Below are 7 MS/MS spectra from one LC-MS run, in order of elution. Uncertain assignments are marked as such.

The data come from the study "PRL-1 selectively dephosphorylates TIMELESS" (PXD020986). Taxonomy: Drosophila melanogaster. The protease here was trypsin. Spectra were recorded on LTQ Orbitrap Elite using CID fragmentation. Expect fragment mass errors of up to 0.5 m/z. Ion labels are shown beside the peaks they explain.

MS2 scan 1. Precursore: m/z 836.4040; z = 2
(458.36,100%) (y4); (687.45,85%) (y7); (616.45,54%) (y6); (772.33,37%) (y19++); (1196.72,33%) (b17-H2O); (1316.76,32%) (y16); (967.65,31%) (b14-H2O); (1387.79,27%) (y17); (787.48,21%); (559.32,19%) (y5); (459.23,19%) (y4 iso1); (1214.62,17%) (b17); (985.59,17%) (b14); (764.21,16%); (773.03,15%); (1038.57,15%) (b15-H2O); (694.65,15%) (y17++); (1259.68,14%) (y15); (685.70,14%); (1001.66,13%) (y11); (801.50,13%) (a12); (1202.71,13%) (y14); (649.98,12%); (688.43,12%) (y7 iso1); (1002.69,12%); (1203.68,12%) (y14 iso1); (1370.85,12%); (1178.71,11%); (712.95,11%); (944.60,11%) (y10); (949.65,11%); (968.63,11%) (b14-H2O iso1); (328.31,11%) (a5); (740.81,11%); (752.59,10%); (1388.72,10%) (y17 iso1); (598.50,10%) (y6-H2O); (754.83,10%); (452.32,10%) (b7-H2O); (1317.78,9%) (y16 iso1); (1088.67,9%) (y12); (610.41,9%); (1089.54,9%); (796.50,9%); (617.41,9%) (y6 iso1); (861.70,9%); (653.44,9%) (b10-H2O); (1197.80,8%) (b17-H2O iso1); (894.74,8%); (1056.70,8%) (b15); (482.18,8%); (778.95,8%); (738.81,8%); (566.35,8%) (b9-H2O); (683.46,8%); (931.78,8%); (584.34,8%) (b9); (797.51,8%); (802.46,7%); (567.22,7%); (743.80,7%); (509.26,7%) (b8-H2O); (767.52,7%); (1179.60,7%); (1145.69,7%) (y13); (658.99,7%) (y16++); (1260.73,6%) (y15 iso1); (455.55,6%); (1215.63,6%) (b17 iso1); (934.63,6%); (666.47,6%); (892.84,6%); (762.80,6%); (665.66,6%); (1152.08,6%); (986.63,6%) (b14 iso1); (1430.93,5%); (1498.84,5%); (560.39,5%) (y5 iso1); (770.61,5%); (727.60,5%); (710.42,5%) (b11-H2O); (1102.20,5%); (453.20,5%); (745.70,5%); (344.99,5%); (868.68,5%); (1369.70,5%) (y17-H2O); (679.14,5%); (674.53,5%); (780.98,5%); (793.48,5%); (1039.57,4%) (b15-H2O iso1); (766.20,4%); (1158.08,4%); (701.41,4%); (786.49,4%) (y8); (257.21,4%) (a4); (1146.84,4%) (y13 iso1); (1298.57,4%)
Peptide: GAGVAGGGGSGTGVAGTPEGR
Confidence in the match: 99%
Mass error: -2.3 ppm; Observed mass: 1670.793 Da; Peptide ends: one end was not made by the enzyme; Order taken from the database: G1-A2, G3-V4, T12-G13, P18-R21

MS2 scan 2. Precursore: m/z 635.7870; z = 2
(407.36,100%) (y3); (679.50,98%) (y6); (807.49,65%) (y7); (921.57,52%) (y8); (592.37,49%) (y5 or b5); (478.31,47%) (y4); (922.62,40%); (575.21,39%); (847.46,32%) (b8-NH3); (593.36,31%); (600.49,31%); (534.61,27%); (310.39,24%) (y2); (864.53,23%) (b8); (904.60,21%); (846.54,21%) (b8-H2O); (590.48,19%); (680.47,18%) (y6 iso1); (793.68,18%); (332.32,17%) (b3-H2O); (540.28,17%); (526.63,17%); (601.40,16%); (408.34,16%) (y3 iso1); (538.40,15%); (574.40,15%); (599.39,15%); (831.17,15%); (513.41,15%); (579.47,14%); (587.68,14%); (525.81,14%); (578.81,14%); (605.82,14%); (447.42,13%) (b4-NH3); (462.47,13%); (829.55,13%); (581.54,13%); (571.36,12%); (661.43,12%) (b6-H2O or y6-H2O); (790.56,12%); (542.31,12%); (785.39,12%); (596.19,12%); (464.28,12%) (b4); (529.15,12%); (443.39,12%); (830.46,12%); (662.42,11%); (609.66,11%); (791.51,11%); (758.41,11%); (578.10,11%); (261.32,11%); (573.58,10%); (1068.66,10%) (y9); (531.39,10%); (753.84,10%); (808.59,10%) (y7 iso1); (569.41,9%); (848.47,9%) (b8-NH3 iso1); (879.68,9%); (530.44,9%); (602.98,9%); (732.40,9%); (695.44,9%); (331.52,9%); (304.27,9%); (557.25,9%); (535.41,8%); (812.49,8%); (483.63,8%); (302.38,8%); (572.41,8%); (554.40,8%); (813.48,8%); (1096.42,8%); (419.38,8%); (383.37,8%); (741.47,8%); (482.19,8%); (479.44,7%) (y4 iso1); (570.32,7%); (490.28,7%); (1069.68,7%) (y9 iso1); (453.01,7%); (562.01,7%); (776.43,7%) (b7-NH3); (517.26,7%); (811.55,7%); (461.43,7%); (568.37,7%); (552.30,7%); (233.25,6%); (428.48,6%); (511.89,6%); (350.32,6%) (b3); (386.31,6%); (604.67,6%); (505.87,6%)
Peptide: N[Deamidated]SFNQSNAPYK
Confidence in the match: 75%
Runners-up: NSFN[Deamidated]QSNAPYK (prob. 20%)
Too few site-determining ions to place the modification firmly.
Observed mass: 1269.559 Da

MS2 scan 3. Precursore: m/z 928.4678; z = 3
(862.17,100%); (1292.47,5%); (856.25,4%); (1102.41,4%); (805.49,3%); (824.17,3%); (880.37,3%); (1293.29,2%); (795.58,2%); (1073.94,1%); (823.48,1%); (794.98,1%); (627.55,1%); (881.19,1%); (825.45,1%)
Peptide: none found
Observed mass: 2782.382 Da

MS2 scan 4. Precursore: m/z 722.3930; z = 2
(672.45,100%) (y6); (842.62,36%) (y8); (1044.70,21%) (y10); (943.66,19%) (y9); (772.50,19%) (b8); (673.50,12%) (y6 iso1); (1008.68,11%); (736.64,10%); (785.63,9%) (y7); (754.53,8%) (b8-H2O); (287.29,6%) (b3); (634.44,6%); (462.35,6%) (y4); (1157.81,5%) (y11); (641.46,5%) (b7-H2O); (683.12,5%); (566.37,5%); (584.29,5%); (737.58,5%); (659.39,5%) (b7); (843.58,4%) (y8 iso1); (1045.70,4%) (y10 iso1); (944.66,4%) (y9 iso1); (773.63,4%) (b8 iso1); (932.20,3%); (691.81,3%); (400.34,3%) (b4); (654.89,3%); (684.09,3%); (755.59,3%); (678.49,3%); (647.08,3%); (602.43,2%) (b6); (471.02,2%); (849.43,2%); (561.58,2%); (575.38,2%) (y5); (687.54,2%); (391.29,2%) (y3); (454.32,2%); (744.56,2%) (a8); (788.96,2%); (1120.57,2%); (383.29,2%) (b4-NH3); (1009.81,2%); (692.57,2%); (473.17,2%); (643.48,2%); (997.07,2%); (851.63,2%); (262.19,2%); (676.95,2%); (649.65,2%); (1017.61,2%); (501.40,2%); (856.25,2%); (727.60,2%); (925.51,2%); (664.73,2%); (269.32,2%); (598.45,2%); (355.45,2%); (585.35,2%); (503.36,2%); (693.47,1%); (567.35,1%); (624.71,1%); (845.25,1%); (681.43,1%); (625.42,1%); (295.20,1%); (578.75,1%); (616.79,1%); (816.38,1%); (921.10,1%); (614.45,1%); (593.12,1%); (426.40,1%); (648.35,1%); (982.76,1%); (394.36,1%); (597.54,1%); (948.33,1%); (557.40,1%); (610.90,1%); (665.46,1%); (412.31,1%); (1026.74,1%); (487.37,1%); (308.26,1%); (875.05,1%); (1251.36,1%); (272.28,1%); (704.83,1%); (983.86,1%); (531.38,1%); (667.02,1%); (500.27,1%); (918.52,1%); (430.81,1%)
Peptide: ASQITTGIPIAESR
Confidence in the match: 99%
Mass error: -1.0 ppm; Observed mass: 1442.771 Da; Peptide ends: one end was not made by the enzyme; Order taken from the database: A1-Q3, E12-R14

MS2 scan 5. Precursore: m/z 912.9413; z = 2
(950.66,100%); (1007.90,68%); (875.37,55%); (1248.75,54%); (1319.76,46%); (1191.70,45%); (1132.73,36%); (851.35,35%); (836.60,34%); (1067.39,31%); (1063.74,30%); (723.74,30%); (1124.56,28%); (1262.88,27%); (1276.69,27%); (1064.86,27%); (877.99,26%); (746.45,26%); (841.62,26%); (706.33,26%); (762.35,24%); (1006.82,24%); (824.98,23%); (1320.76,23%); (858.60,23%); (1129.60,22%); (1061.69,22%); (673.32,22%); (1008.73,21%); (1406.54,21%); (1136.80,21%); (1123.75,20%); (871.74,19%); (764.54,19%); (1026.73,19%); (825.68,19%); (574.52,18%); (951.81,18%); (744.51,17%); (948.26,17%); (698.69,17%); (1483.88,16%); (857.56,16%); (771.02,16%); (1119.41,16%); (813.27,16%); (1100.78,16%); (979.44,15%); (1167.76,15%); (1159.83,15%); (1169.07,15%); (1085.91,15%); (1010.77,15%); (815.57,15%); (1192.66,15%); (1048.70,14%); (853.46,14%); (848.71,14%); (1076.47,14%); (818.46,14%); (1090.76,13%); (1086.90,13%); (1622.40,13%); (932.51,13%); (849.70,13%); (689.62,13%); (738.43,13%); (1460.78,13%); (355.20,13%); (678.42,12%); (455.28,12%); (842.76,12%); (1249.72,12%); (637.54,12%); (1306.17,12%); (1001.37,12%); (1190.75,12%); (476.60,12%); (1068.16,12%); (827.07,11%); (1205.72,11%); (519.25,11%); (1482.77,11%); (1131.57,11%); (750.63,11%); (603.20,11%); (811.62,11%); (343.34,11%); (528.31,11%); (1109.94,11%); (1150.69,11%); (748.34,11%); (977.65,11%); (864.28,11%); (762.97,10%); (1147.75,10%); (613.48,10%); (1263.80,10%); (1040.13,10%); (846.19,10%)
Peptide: not identified
Observed mass: 1823.868 Da

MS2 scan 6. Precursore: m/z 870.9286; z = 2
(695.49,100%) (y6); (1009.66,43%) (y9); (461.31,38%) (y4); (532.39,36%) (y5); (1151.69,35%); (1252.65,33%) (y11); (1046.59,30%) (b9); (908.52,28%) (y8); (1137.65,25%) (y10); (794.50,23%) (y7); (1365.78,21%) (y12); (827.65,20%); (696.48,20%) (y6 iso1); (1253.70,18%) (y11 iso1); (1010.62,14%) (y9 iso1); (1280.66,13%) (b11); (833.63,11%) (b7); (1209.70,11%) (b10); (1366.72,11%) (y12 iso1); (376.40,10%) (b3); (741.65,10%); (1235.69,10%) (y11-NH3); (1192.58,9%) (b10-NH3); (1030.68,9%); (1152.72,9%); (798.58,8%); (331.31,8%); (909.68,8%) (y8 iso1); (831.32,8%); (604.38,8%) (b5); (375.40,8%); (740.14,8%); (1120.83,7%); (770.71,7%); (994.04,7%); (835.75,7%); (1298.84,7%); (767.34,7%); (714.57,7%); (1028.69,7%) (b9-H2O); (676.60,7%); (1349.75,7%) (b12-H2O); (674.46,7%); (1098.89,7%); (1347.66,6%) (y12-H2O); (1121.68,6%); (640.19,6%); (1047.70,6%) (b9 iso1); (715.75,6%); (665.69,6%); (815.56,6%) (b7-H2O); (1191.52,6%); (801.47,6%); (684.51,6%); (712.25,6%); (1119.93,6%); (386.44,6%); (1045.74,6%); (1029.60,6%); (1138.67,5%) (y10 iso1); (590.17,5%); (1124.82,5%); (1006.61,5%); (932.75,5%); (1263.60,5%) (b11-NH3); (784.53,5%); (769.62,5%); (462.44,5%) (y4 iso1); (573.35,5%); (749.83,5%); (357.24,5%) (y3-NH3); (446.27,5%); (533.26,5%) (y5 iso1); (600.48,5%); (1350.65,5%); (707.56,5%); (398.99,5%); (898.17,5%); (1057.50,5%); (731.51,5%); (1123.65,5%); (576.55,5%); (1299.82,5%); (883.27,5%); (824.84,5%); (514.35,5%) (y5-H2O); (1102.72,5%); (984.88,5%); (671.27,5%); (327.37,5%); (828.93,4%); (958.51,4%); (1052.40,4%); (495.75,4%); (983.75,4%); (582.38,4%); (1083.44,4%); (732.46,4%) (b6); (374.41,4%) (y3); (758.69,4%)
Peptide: N[Deamidated]FILDQTNVYASAQR
Confidence in the match: 95%
Mass error: -3.0 ppm; Observed mass: 1739.843 Da; Order taken from the database: N1-I3, A13-R15

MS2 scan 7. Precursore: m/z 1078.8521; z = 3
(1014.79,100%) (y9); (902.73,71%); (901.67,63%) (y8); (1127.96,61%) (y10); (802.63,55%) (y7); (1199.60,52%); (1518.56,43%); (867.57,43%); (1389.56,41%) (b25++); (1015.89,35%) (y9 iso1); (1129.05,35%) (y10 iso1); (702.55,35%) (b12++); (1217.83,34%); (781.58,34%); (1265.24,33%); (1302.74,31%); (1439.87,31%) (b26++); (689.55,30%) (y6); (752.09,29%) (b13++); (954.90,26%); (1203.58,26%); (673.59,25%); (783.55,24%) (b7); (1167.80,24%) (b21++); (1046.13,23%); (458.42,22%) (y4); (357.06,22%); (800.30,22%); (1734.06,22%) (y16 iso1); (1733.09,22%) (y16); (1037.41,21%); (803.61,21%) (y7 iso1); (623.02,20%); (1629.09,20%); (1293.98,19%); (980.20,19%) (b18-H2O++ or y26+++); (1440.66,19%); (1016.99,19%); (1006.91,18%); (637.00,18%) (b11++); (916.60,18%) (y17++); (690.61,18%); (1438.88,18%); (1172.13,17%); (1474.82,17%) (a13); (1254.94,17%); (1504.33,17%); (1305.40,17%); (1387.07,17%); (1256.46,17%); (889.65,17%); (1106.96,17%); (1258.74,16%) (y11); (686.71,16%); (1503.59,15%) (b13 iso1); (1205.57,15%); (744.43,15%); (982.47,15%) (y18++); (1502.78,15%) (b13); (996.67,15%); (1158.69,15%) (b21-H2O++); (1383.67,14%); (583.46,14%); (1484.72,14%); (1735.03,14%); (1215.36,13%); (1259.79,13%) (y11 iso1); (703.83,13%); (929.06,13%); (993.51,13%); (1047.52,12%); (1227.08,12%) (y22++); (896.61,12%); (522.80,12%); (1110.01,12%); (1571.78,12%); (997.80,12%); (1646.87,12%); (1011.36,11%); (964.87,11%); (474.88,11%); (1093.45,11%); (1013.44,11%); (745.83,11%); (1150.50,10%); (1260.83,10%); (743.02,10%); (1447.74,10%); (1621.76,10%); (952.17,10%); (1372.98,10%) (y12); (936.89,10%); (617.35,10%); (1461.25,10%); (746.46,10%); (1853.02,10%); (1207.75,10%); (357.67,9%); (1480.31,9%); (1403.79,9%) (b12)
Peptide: EAPEEARPDNYMVSN[Deamidated]GTNMLLVIC[Carbamidomethyl]ATPIK
Confidence in the match: 75%
Runners-up: EAPEEARPDNYMVSNGTN[Deamidated]MLLVIC[Carbamidomethyl]ATPIK (prob. 10%); other (prob. 15%)
Too few site-determining ions to place the modification firmly.
Observed mass: 3233.534 Da